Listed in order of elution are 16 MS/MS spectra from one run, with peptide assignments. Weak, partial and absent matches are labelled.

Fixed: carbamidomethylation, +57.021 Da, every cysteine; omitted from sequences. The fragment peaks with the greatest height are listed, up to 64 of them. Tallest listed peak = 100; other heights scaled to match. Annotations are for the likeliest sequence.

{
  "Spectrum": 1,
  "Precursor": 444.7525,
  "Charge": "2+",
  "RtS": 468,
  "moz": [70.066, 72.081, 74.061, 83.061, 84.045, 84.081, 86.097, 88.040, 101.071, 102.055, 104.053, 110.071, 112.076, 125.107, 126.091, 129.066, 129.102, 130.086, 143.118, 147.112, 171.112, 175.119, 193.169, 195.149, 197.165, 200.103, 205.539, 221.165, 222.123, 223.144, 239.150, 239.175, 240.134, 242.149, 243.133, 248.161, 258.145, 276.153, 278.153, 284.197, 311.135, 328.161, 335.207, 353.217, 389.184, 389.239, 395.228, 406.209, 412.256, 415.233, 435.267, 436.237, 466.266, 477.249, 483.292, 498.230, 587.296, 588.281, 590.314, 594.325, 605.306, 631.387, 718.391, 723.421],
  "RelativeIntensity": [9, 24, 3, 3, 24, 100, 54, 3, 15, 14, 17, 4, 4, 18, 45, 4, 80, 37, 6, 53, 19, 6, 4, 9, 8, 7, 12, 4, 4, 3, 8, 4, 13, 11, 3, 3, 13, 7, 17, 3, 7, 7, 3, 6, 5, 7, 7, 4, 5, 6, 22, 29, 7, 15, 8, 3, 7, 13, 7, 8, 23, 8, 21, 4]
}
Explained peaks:
147.112 y1
278.153 y2
406.209 y3
477.249 y4
605.306 y5
718.391 y6
171.112 b1
284.197 b2
412.256 b3
483.292 b4
242.149 b4++
129.102 y1-H2O
130.086 y1-NH3
389.184 y3-NH3
588.281 y5-NH3
395.228 b3-NH3
466.266 b4-NH3
594.325 b5-NH3
143.118 a1
436.237 parent-NH3++
200.103 int. QA
328.161 int. QAQ
84.045 imm Q-NH3
84.081 imm K-NH3
86.097 imm L/I
101.071 imm Q
104.053 imm M
Potential peptides:
- (ac)-KLQAQMK 0.90
- K(ac)LQAQMK 0.05

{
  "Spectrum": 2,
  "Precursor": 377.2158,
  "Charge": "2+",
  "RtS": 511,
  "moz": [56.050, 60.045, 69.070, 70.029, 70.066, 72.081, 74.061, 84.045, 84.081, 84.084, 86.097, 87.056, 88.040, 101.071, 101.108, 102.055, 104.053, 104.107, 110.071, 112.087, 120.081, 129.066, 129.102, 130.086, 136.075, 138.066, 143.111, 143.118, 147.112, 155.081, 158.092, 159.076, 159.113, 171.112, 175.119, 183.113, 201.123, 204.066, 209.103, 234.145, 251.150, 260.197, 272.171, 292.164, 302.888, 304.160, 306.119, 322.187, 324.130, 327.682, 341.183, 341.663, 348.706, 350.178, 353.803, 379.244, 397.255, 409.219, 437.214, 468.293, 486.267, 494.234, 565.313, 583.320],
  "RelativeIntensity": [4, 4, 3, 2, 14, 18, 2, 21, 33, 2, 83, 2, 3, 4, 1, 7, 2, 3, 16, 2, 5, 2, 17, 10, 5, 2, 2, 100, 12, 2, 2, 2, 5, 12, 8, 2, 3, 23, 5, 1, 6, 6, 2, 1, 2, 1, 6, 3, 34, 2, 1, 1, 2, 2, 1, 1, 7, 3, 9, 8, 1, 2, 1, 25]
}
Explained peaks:
147.112 y1
260.197 y2
397.255 y3
468.293 y4
583.320 y5
292.164 y5++
348.706 y6++
171.112 b2
494.234 b5
304.160 b6++
129.102 y1-H2O
130.086 y1-NH3
379.244 y3-H2O
565.313 y5-H2O
143.118 a2
209.103 int. AH
251.150 int. HL
322.187 int. AHL
324.130 int. DAH
437.214 int. LDAH
84.081 imm K-NH3
86.097 imm L/I
88.040 imm D
101.108 imm K
110.071 imm H
Potential peptides:
- GLDAHLK 0.99

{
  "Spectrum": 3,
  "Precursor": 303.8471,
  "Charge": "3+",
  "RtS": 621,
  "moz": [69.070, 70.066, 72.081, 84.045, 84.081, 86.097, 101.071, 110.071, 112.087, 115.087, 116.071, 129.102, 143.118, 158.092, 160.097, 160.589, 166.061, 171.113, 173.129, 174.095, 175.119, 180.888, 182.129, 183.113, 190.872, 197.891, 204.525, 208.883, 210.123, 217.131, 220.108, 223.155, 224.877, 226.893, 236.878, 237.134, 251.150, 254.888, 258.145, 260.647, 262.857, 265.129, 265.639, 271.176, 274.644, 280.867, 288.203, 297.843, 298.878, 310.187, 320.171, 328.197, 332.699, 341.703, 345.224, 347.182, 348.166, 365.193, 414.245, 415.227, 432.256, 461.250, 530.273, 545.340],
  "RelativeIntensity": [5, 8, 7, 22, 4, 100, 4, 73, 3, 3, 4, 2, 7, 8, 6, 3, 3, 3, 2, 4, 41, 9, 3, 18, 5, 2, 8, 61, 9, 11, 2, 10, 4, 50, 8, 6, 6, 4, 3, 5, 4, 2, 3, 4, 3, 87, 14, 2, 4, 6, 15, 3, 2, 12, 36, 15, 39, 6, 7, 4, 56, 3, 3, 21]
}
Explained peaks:
175.119 y1
288.203 y2
345.224 y3
432.256 y4
545.340 y5
341.703 y6++
365.193 b3
158.092 y1-NH3
271.176 y2-NH3
328.197 y3-NH3
414.245 y4-H2O
415.227 y4-NH3
332.699 y6-H2O++
210.123 b2-H2O
347.182 b3-H2O
348.166 b3-NH3
174.095 b3-H2O++
461.250 b4-NH3
274.644 b5-NH3++
101.071 a1
297.843 parent-H2O+++
143.118 int. GI-CO
171.113 int. GI
223.155 int. HI-CO
237.134 int. VH
251.150 int. HI
258.145 int. ISG
72.081 imm V
84.045 imm Q-NH3
86.097 imm L/I
110.071 imm H
112.087 imm R-NH3
Potential peptides:
- QVHISGIR 0.99

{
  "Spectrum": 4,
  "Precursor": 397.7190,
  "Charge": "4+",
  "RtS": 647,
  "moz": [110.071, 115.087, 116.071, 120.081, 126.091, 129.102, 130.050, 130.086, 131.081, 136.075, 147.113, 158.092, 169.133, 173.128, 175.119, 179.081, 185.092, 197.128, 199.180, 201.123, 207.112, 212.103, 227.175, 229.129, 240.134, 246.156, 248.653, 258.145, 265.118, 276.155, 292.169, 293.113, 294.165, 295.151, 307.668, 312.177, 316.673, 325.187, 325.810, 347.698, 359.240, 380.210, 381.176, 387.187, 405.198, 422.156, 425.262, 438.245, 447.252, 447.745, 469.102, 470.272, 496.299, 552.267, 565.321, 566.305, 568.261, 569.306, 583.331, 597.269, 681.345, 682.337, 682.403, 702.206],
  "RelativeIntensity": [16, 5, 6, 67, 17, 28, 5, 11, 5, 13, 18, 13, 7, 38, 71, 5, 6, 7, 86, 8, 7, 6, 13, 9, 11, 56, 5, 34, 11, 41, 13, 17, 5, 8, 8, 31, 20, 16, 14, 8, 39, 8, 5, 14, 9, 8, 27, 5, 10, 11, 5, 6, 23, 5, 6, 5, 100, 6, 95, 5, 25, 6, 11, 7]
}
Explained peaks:
175.119 y1
312.177 y2
425.262 y3
496.299 y4
248.653 y4++
583.331 y5
292.169 y5++
682.403 y6
158.092 y1-NH3
294.165 y2-H2O
295.151 y2-NH3
565.321 y5-H2O
566.305 y5-NH3
447.252 y8-H2O++
447.745 y8-NH3++
240.134 int. VSA-H2O
258.145 int. VSA
110.071 imm H
120.081 imm F
126.091 imm K(ac)-NH3
Potential peptides:
- KK(ac)GSSFQTVSALHR 0.60
- K(ac)KGSSFQTVSALHR 0.20
- (ac)-KKGSSFQTVSALHR 0.10

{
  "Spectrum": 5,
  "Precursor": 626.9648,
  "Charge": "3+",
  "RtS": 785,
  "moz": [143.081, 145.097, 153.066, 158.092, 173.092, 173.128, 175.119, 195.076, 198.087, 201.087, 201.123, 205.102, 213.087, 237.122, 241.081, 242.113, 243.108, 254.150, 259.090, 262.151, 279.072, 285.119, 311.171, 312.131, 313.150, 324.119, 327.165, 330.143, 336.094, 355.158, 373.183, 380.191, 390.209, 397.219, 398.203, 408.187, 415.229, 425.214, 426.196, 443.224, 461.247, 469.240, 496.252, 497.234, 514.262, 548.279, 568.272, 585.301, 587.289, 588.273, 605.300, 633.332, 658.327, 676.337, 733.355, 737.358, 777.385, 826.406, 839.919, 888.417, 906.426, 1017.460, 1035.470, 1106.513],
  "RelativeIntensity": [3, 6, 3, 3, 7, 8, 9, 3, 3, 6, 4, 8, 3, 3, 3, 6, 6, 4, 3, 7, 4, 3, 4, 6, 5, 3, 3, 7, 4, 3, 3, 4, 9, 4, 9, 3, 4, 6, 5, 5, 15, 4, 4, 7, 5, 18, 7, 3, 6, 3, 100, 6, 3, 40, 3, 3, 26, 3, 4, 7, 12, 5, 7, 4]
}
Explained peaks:
175.119 y1
262.151 y2
390.209 y3
461.247 y4
548.279 y5
605.300 y6
676.337 y7
777.385 y8
906.426 y9
1035.470 y10
1106.513 y11
243.108 b3
330.143 b4
443.224 b5
514.262 b6
585.301 b7
158.092 y1-NH3
373.183 y3-NH3
587.289 y6-H2O
588.273 y6-NH3
658.327 y7-H2O
380.191 y8-H2O++
888.417 y9-H2O
1017.460 y10-H2O
312.131 b4-H2O
425.214 b5-H2O
426.196 b5-NH3
496.252 b6-H2O
497.234 b6-NH3
568.272 b7-NH3
826.406 b10-H2O
415.229 a5
143.081 int. AA
145.097 int. TA-CO
173.092 int. TA
173.128 int. SL-CO
201.087 int. AE
201.123 int. SL
241.081 int. EE-H2O
259.090 int. EE
Potential peptides:
- AGNSLAASTAEETAGSAQSR 0.99

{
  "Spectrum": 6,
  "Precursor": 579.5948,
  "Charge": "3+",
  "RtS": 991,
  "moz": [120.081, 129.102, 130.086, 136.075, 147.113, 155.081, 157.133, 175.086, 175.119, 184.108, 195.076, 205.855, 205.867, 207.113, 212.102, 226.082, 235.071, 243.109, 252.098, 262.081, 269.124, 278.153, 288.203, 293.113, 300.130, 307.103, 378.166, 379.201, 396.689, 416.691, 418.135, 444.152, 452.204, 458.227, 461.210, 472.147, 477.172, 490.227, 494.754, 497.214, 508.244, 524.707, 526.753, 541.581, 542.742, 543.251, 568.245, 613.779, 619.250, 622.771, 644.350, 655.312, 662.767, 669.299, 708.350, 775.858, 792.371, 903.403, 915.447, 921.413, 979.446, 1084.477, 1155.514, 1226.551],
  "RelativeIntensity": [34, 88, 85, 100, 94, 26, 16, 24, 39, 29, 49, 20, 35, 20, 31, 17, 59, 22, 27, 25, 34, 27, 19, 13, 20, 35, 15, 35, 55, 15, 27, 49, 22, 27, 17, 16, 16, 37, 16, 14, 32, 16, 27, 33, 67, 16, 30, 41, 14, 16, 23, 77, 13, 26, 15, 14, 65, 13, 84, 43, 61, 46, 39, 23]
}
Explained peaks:
147.113 y1
278.153 y2
379.201 y3
508.244 y4
655.312 y5
792.371 y6
396.689 y6++
921.413 y7
461.210 y7++
1084.477 y8
542.742 y8++
1155.514 y9
1226.551 y10
613.779 y10++
541.581 y14+++
212.102 b2
269.124 b3
129.102 y1-H2O
130.086 y1-NH3
903.403 y7-H2O
452.204 y7-H2O++
669.299 y11-NH3++
195.076 b2-NH3
252.098 b3-NH3
184.108 a2
155.081 int. PG
243.109 int. NQ
293.113 int. YE
300.130 int. GNQ
378.166 int. FET
120.081 imm F
136.075 imm Y
Potential peptides:
- NPGNQAAYEHFETMK 0.99

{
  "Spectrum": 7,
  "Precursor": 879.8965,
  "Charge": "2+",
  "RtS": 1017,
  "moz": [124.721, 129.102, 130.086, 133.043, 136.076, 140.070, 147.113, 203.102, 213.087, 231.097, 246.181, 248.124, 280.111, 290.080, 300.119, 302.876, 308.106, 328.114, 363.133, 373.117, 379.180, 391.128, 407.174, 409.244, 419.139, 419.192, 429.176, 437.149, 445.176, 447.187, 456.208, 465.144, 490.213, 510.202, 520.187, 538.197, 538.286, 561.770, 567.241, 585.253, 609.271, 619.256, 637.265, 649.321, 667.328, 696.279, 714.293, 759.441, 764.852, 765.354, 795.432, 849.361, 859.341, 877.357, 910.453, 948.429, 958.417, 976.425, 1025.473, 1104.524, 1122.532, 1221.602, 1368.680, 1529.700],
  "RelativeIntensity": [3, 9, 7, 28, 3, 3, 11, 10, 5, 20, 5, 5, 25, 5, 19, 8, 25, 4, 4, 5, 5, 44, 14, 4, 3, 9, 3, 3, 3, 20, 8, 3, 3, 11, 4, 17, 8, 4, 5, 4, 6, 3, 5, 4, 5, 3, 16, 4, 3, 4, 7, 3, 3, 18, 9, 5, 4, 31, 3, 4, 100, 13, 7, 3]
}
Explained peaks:
147.113 y1
246.181 y2
409.244 y3
538.286 y4
667.328 y5
795.432 y6
910.453 y7
1025.473 y8
1122.532 y9
561.770 y9++
1221.602 y10
1368.680 y11
764.852 y12++
231.097 b2
391.128 b3
538.197 b4
637.265 b5
129.102 y1-H2O
130.086 y1-NH3
649.321 y5-H2O
1104.524 y9-H2O
213.087 b2-H2O
373.117 b3-H2O
520.187 b4-H2O
619.256 b5-H2O
203.102 a2
363.133 a3
510.202 a4
609.271 a5
280.111 int. CF-CO
290.080 int. EC
308.106 int. CF
328.114 int. PDD
407.174 int. CFV
419.139 int. ECF-H2O
437.149 int. ECF
456.208 int. PDDK
585.253 int. PDDKE
714.293 int. PDDKEE
133.043 imm C(cam)
136.076 imm Y
765.354 y12++ M+1
Potential peptides:
- TECFVPDDKEEYVK 0.99

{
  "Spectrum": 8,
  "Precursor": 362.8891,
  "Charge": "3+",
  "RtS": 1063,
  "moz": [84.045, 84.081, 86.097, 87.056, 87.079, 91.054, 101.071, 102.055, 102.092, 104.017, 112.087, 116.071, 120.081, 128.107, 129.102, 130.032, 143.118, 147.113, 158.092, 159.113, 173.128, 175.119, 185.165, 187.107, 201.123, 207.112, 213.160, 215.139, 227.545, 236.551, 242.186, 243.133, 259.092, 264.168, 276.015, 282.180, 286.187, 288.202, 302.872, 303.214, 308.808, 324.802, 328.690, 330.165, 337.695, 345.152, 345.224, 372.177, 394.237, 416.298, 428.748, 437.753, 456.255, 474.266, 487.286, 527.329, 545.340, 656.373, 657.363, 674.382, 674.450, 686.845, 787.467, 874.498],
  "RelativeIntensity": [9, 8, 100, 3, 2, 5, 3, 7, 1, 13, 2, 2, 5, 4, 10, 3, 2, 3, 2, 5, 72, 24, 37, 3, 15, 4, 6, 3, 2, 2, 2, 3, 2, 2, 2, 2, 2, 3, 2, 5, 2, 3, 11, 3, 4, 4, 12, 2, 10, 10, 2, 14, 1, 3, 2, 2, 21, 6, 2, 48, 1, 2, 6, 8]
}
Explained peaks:
175.119 y1
303.214 y2
416.298 y3
545.340 y4
674.382 y5
337.695 y5++
787.467 y6
394.237 y6++
874.498 y7
437.753 y7++
487.286 y8++
213.160 b2
158.092 y1-NH3
286.187 y2-NH3
527.329 y4-H2O
264.168 y4-H2O++
656.373 y5-H2O
657.363 y5-NH3
328.690 y5-H2O++
428.748 y7-H2O++
282.180 b3-H2O
185.165 a2
159.113 int. VS-CO
173.128 int. SL-CO
187.107 int. VS
201.123 int. SL
215.139 int. LE-CO
242.186 int. LK
243.133 int. LE
259.092 int. EE
330.165 int. SLE
372.177 int. LEE
84.045 imm E-H2O
84.081 imm K-NH3
86.097 imm L/I
102.055 imm E
112.087 imm R-NH3
Potential peptides:
- LVSLEELKR 0.99

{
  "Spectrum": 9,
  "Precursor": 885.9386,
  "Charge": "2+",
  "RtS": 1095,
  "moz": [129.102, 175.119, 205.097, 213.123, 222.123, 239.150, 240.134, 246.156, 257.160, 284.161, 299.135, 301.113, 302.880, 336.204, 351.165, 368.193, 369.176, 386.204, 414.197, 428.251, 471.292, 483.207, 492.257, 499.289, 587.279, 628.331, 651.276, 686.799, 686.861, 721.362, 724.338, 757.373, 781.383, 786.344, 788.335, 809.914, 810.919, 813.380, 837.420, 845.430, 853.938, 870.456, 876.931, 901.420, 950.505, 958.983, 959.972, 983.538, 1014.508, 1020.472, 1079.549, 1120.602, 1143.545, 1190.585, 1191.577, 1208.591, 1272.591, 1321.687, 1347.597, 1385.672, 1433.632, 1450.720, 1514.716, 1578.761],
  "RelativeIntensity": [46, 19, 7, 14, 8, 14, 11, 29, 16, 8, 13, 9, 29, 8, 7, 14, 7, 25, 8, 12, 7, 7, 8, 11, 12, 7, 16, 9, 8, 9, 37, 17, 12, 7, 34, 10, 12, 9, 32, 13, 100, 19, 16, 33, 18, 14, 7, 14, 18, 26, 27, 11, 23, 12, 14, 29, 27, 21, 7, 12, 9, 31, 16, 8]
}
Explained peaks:
175.119 y1
246.156 y2
651.276 y5
788.335 y6
901.420 y7
1014.508 y8
1143.545 y9
1272.591 y10
1385.672 y11
1514.716 y12
257.160 b2
386.204 b3
499.289 b4
628.331 b5
757.373 b6
870.456 b7
983.538 b8
1120.602 b9
587.279 y5-CH4SO
724.338 y6-CH4SO
837.420 y7-CH4SO
950.505 y8-CH4SO
1079.549 y9-CH4SO
1208.591 y10-CH4SO
1450.720 y12-CH4SO
813.380 y13-NH3++
239.150 b2-H2O
240.134 b2-NH3
368.193 b3-H2O
369.176 b3-NH3
471.292 a4
853.938 parent-CH4SO++
876.931 parent-H2O++
Potential peptides:
- KQELEEILHEM(ox)EAR 0.99

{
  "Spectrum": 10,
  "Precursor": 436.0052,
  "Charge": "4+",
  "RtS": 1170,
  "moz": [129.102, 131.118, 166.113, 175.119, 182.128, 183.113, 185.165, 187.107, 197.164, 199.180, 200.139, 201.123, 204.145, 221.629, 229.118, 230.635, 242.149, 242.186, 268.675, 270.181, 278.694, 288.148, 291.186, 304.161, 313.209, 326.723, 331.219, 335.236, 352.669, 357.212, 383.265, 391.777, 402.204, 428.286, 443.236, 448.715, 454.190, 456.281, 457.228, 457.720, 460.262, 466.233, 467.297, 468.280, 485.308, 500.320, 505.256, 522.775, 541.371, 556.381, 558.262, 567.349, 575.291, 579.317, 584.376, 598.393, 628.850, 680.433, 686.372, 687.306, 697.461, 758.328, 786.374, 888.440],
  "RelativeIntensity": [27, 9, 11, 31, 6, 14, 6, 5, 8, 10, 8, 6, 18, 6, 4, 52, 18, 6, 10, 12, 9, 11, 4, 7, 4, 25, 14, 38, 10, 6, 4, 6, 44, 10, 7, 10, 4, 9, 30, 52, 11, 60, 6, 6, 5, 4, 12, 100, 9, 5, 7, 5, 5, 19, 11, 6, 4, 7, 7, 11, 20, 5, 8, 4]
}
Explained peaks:
175.119 y1
331.219 y2
166.113 y2++
460.262 y3
230.635 y3++
575.291 y4
288.148 y4++
352.669 y5++
402.204 y6++
466.233 y7++
522.775 y8++
579.317 y9++
628.850 y10++
242.186 b2
485.308 b4
584.376 b5
697.461 b6
313.209 y2-H2O
443.236 y3-NH3
221.629 y3-H2O++
558.262 y4-NH3
687.306 y5-NH3
786.374 y6-NH3
457.228 y7-H2O++
457.720 y7-NH3++
467.297 b4-H2O
468.280 b4-NH3
567.349 b5-NH3
680.433 b6-NH3
556.381 a5
201.123 int. VE-CO
229.118 int. VE
242.149 int. LQ
357.212 int. LKD
456.281 int. LKDV
Potential peptides:
- KLKDVLLQVEDERR 0.99

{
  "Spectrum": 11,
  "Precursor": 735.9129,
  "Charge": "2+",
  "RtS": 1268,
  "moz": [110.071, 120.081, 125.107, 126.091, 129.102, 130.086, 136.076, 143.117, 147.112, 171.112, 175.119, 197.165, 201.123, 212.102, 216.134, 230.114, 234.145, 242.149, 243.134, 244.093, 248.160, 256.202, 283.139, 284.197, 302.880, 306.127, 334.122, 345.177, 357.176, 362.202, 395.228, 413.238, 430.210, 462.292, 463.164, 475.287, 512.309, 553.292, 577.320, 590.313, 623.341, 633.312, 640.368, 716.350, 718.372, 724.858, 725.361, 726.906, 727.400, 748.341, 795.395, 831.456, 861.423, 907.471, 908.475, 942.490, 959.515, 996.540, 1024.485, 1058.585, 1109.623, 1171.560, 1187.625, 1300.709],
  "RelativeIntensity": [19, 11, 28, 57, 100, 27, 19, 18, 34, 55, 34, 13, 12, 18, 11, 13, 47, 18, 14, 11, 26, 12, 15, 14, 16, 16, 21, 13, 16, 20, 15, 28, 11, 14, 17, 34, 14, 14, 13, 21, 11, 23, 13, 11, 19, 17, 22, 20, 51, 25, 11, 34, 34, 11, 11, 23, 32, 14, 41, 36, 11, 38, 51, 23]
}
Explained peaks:
147.112 y1
234.145 y2
362.202 y3
475.287 y4
590.313 y5
718.372 y6
831.456 y7
959.515 y8
1058.585 y9
1187.625 y10
1300.709 y11
171.112 b1
284.197 b2
413.238 b3
512.309 b4
640.368 b5
996.540 b8
1109.623 b9
129.102 y1-H2O
130.086 y1-NH3
216.134 y2-H2O
345.177 y3-NH3
942.490 y8-NH3
395.228 b3-H2O
623.341 b5-NH3
143.117 a1
256.202 a2
726.906 parent-H2O++
727.400 parent-NH3++
242.149 int. QL
243.134 int. LE
244.093 int. QD
357.176 int. EVQ
Potential peptides:
- (ac)-KLEVQLQDLQSK 0.90
- K(ac)LEVQLQDLQSK 0.10
Probably co-isolated: AGTAFYIDQCAVR (2+, m/z 736.36): y1 175.119, b3 230.114, y5 633.312, y6 748.341, y7 861.423, y8 1024.485, y9 1171.560

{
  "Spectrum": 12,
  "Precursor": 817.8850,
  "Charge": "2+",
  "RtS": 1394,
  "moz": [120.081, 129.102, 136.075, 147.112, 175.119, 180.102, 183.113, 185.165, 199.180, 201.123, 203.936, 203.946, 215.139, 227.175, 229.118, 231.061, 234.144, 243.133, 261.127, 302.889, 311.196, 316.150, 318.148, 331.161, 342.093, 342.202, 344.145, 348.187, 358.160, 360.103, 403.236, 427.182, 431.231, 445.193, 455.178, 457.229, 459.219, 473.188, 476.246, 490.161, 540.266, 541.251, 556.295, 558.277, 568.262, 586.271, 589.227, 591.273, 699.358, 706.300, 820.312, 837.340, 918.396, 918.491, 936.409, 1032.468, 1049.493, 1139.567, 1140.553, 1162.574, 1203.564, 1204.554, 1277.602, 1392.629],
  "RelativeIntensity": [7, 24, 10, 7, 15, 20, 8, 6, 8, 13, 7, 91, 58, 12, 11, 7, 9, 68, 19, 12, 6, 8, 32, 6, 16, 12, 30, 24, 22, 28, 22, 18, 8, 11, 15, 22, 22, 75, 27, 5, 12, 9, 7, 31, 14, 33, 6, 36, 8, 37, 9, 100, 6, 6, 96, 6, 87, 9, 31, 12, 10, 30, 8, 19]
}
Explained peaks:
147.112 y1
234.144 y2
348.187 y3
476.246 y4
591.273 y5
706.300 y6
837.340 y7
936.409 y8
1049.493 y9
1162.574 y10
1277.602 y11
1392.629 y12
243.133 b2
358.160 b3
473.188 b4
586.271 b5
699.358 b6
129.102 y1-H2O
331.161 y3-NH3
459.219 y4-NH3
820.312 y7-NH3
918.396 y8-H2O
1032.468 y9-NH3
455.178 b4-H2O
568.262 b5-H2O
215.139 a2
445.193 a4
558.277 a5
199.180 int. IL-CO
201.123 int. DI-CO
227.175 int. IL
229.118 int. DI
231.061 int. DD
342.093 int. EDD-H2O
342.202 int. DIL
344.145 int. DDI
360.103 int. EDD
457.229 int. DDIL
490.161 int. MDDQ
Potential peptides:
- LEDDILVMDDQNSK 0.99

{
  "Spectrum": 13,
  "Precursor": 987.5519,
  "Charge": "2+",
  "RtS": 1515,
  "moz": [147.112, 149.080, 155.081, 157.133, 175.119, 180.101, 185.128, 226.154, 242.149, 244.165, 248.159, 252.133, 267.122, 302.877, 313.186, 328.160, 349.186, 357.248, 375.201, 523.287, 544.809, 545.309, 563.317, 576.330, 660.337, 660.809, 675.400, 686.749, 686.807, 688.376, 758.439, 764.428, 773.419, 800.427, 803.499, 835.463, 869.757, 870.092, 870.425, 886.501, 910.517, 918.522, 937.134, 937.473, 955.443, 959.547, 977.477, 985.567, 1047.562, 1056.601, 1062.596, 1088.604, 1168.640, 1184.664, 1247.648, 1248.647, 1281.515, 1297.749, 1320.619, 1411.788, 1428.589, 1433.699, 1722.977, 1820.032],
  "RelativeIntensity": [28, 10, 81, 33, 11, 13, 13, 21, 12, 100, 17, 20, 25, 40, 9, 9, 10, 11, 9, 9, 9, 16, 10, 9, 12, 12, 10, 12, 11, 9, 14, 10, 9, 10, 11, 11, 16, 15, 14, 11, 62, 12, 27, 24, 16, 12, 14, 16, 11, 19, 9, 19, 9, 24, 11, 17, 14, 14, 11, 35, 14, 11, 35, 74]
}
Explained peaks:
147.112 y1
244.165 y2
357.248 y3
758.439 y7
886.501 y8
985.567 y9
1056.601 y10
1184.664 y11
1297.749 y12
1411.788 y13
1722.977 y16
1820.032 y17
910.517 y17++
155.081 b2
252.133 b3
349.186 b4
563.317 b6
1088.604 b11
226.154 y2-H2O
545.309 b6-H2O
660.337 b7-NH3
773.419 b8-NH3
242.149 int. LQ
313.186 int. LQA
328.160 int. QAQ
523.287 int. PPTLN
Potential peptides:
- GPPPTLNLQAVQAQTTLPK 0.99

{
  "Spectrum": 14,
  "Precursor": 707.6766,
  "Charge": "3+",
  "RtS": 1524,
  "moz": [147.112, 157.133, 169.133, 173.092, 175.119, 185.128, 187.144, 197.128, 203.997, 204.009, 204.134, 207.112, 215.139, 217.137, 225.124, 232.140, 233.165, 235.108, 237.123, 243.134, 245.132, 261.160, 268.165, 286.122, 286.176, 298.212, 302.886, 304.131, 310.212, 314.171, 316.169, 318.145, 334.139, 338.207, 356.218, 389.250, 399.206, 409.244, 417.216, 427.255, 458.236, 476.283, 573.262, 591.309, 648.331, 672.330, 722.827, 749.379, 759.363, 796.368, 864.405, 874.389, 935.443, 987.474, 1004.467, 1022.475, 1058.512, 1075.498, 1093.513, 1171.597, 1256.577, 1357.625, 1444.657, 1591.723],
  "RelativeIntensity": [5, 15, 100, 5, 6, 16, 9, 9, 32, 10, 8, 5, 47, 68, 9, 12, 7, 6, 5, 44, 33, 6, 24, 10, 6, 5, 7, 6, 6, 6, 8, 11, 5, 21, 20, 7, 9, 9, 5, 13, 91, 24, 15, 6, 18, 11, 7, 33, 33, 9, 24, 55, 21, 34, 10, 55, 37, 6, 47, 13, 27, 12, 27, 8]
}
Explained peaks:
147.112 y1
204.134 y2
389.250 y4
476.283 y5
591.309 y6
648.331 y7
749.379 y8
864.405 y9
935.443 y10
1022.475 y11
1093.513 y12
1256.577 y13
1357.625 y14
1444.657 y15
722.827 y15++
1591.723 y16
796.368 y16++
1004.467 y20++
245.132 b2
316.169 b3
417.216 b4
1075.498 y12-H2O
399.206 b4-H2O
217.137 a2
268.165 int. ATL-H2O
286.122 int. MAT-H2O
286.176 int. ATL
304.131 int. MAT
Potential peptides:
- LMATLFSTYASADTGDSGKGK 0.99

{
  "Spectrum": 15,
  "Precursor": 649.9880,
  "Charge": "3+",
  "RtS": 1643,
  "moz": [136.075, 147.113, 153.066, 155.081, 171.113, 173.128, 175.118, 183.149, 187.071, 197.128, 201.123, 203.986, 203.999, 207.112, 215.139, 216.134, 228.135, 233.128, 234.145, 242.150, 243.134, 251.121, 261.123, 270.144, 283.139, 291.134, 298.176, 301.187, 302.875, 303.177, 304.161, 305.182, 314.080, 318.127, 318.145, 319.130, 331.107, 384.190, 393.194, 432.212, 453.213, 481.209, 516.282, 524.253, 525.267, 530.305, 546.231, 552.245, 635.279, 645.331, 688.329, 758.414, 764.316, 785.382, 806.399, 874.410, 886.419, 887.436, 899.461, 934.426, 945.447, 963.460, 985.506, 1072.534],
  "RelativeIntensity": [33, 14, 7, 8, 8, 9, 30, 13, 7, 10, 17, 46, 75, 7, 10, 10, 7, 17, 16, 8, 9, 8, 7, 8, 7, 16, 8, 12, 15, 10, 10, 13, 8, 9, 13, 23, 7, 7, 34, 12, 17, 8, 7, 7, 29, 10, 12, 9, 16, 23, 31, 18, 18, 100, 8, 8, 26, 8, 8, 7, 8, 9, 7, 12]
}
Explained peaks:
147.113 y1
234.145 y2
305.182 y3
525.267 y5
688.329 y6
785.382 y7
393.194 y7++
985.506 y9
963.460 b10
216.134 y2-H2O
384.190 y7-H2O++
283.139 b4-H2O
874.410 b9-H2O
899.461 b10-CH4SO
945.447 b10-H2O
298.176 int. PLS
318.145 int. PYG
481.209 int. PYGY
516.282 int. PLSFA
552.245 int. PYGYA
136.075 imm Y
Potential peptides:
- GGVSM(ox)PLSFAVTPYGYASK 0.90

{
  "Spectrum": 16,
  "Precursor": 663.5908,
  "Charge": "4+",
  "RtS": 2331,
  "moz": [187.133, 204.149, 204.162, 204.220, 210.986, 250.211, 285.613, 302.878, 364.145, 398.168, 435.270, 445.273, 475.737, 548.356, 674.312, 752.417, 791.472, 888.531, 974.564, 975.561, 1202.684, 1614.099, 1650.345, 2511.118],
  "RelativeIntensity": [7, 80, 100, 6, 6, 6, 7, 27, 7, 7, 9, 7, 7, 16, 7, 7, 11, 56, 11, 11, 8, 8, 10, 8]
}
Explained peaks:
435.270 y3
548.356 y4
791.472 y7
888.531 y8
975.561 y9
1202.684 y11
398.168 b4
674.312 b6
Potential peptides:
- GPNEYIQEIEFENLSPGSVIIFR 0.90

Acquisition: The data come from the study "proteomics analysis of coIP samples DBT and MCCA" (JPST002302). Origin (species): Mus musculus. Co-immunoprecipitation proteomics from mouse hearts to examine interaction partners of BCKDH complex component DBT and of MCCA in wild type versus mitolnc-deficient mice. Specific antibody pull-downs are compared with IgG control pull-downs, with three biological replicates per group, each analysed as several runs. Recorded for this sample: treatment: IgG control pull-down. Proteolysis: trypsin. Spectra from Q Exactive, fragmentation method HCD.